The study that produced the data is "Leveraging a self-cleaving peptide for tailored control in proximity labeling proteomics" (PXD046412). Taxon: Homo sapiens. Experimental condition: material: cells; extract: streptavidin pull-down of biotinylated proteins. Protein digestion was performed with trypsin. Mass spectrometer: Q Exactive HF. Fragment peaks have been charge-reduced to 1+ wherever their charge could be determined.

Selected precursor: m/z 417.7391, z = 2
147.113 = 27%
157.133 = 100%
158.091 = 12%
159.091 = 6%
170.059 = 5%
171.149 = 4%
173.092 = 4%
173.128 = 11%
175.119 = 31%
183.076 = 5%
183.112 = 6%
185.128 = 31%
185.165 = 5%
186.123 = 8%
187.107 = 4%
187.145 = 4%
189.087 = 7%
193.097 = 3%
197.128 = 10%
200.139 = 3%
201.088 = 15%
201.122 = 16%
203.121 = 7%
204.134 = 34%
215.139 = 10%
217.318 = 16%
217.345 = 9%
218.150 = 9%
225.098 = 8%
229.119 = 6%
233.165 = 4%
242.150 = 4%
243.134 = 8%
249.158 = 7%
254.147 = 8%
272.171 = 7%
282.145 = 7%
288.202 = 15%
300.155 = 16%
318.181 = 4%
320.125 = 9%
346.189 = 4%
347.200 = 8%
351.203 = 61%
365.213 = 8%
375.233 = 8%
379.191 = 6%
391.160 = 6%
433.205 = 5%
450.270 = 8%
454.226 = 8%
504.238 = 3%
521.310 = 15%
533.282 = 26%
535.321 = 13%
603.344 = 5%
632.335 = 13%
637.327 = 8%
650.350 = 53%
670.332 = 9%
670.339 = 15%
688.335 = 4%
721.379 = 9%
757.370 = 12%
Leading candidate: ALEAVFGK (high, 90%)
Monoisotopic mass: 833.4647 Da; Mass error: -1.3 ppm; Observed mass: 833.464 Da; Residues the ladder does not order: A1-L2
Explained peaks: 147.113 = y1; 157.133 = a2; 173.092 = internal EA-CO; 183.076 = internal EA-H2O; 185.128 = b2; 186.123 = y2-H2O; 187.107 = y2-NH3; 201.088 = internal EA; 204.134 = y2; 215.139 = internal LE-CO; 243.134 = internal LE; 282.145 = internal EAV-H2O; 300.155 = internal EAV; 318.181 = internal AVF; 351.203 = y3; 450.270 = y4; 521.310 = y5; 632.335 = y6-H2O; 650.350 = y6